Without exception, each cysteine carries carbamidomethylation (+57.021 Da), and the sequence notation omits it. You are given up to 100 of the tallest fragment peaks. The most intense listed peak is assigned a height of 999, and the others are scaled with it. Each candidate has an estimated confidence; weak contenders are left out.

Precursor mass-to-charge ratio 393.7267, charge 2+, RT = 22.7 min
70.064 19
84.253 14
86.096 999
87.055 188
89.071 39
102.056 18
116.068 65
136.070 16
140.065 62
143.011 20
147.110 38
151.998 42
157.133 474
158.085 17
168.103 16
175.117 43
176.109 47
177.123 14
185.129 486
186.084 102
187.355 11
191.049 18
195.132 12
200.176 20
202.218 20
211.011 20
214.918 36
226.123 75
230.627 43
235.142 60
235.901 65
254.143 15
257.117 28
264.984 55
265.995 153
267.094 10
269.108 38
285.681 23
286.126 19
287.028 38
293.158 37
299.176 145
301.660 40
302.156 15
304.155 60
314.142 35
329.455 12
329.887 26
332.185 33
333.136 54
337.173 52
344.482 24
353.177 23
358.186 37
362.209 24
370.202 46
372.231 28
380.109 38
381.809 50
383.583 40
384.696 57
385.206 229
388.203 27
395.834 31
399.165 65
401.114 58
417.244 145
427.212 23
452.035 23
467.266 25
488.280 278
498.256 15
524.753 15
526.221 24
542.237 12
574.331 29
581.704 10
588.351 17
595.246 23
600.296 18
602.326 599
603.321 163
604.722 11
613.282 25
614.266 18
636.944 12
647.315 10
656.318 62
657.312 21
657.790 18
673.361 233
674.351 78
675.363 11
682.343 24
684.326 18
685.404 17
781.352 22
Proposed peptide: LANALER
Assignment confidence: very likely
PTMs: none; Molecular formula: C33H59N11O11; Calculated monoisotopic mass: 785.4396 Da; Precursor mass error: -0.9 ppm; Matched intensity: 58%; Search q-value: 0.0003; Neutral mass: 785.439 Da; Stretches of unproven order: L5-E6
Annotated peaks: [(86.096, "immonium L/I"), (87.055, "immonium N"), (102.056, "immonium E"), (157.133, "a2"), (175.117, "y1"), (185.129, "b2"), (293.158, "y5-NH3^2"), (299.176, "b3"), (353.177, "b4-NH3"), (370.202, "b4"), (385.206, "precursor-NH3^2"), (417.244, "y3"), (488.280, "y4"), (602.326, "y5"), (673.361, "y6")]

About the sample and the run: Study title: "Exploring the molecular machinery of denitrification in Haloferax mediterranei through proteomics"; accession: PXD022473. Sample source (organism): Haloferax mediterranei ATCC 33500. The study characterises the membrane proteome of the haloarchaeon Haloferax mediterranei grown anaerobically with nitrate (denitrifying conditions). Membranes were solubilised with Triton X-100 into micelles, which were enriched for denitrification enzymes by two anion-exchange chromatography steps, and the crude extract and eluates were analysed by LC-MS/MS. The sample: strain: R-4 (ATCC 33500); material: membrane fraction (detergent micelles); genotype: wild type; treatment: anaerobic with 50 mM nitrate (denitrifying); time: 6 days anaerobic incubation; medium: 20% salt water with 0.5% yeast extract; extract: Triton X-100 solubilised membrane proteins; method: reversed-phase peptide LC, positive ESI QTOF, Auto MS/MS. Enzymatic digestion was performed using trypsin. Method used for fragmentation: CID.